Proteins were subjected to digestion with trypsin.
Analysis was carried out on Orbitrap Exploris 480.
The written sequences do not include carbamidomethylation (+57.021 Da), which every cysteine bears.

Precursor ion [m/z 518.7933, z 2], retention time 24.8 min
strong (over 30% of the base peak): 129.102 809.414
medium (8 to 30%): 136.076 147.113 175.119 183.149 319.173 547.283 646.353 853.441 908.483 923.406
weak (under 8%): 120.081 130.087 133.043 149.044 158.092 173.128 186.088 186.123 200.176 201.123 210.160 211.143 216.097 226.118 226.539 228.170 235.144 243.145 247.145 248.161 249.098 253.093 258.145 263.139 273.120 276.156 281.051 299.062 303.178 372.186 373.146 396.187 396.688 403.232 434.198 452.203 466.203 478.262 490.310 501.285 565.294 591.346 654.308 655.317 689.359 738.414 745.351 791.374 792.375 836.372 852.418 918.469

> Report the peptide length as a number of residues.
Length: 9 residues.

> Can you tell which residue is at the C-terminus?
R = arginine.

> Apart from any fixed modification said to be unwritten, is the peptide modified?
No modification to report.

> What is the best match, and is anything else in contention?
KVYVLDSGR, probability 99%

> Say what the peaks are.
136.076 is imm Y | 158.092 is y1-NH3 | 175.119 is y1 | 200.176 is a2 | 210.160 is b2-H2O | 211.143 is b2-NH3 | 228.170 is b2 | 235.144 is int VY-CO | 263.139 is int VY | 319.173 is y3 | 434.198 is y4 | 547.283 is y5 | 646.353 is y6 | 809.414 is y7 | 908.483 is y8

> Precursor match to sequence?
The calculated m/z equals 518.7929; accordingly, the error equals +0.7 ppm.